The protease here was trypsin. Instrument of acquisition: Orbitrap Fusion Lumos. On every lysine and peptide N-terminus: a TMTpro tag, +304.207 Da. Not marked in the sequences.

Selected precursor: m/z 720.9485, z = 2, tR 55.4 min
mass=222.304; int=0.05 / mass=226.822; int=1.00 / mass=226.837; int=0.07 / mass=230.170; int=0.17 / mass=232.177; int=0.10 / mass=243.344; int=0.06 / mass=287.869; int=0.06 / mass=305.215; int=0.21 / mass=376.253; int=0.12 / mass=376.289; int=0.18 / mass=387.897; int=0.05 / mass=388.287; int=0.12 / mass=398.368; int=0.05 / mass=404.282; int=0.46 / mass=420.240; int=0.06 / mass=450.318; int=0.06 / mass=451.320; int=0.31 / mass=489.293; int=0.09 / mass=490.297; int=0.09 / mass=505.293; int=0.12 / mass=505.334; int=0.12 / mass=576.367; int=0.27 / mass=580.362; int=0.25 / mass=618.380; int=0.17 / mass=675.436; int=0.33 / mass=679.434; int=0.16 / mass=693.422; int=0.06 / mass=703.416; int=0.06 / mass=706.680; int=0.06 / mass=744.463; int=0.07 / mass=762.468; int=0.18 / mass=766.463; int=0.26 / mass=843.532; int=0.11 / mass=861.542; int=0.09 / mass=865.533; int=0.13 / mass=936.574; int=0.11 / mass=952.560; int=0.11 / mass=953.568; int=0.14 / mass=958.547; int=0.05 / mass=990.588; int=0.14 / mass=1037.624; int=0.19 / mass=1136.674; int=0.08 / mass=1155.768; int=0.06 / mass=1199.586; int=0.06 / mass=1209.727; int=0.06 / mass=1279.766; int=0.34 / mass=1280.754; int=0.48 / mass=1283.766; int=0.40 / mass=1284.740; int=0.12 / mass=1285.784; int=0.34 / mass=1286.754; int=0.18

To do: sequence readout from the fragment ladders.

Precursor: m/z 720.9485; charge: 2+; neutral mass: 1439.882 Da.

y ions: C-terminus first, starting mass water plus a proton (19.018):
y1 451.320: +432.302 = K(+304.21)
y2 580.362: +129.042 = E
y3 679.434: +99.072 = V
y4 766.463: +87.029 = S
y5 865.533: +99.070 = V
y6 936.574: +71.041 = A
y7 1037.624: +101.050 = T
Going from the last y ion to the whole peptide (MH+): 403.27 = V with the terminal +304.21

b series read N-terminus first; origin at a proton (1.007):
b1 404.282: +403.275 = V with the terminal +304.21
b2 505.334: +101.052 = T
b3 576.367: +71.033 = A
b4 675.436: +99.069 = V
b5 762.468: +87.032 = S
b6 861.542: +99.074 = V
b7 990.588: +129.046 = E
From the last b ion to the whole peptide (MH+ - H2O): 432.29 = K(+304.21)

The spectrum is assigned to VTAVSVEK, calculated mass 1439.884 Da.

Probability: 99%
Peak labels: 305.215 whole tag | 376.289 a(1) | 404.282 b(1) | 451.320 y(1) | 505.334 b(2) | 576.367 b(3) | 580.362 y(2) | 675.436 b(4) | 679.434 y(3) | 744.463 b(5)-H2O | 762.468 b(5) | 766.463 y(4) | 843.532 b(6)-H2O | 861.542 b(6) | 865.533 y(5) | 936.574 y(6) | 990.588 b(7) | 1037.624 y(7)